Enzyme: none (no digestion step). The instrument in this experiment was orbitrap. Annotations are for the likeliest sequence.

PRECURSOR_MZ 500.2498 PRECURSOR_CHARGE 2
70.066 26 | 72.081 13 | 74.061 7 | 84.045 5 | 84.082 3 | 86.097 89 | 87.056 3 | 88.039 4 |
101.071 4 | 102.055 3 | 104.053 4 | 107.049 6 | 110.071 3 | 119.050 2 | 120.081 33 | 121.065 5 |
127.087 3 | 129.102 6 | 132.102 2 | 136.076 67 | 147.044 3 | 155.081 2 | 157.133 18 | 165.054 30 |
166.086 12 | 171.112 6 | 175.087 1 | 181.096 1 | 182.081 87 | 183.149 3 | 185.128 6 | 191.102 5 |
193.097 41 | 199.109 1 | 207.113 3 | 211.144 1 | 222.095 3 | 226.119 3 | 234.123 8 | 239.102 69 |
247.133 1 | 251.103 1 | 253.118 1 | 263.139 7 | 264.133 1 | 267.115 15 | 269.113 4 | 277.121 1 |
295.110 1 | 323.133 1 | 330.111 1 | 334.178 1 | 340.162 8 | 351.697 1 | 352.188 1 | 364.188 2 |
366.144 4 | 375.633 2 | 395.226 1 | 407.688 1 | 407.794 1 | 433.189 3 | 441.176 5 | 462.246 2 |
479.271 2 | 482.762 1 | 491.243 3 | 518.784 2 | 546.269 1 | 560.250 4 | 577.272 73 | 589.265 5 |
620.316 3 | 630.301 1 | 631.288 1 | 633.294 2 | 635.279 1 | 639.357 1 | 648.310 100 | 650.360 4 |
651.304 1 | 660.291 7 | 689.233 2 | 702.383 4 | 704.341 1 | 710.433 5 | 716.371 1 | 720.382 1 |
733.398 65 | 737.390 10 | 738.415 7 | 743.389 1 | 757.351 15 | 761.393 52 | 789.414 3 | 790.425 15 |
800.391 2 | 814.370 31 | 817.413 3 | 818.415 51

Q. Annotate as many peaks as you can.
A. immonium L/I at 86.097; immonium D at 88.039; immonium F at 120.081; immonium Y at 136.076; AL-CO internal at 157.133; LG internal at 171.112; y1 at 182.081; AL internal at 185.128; y2 at 239.102; y3-H2O at 334.178; y3 at 352.188; b4 at 462.246; precursor-H2O²⁺ at 491.243; b5-NH3 at 560.250; b5 at 577.272; a6 at 620.316; b6-H2O at 630.301; b6-NH3 at 631.288; b6 at 648.310; a7 at 733.398; b7-H2O at 743.389; b7 at 761.393; a8 at 790.425; b8 at 818.415

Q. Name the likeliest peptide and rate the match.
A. {"RSFADALGY": 0.99}

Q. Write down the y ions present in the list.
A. y1, y2 and y3.

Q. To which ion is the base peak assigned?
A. The ion b6 accounts for m/z 648.310: the first 6 residues (RSFADA), charge 1+.

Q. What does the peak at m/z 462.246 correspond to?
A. The annotation at m/z 462.246 is b4, which stands for the first 4 residues (RSFA), charge 1+.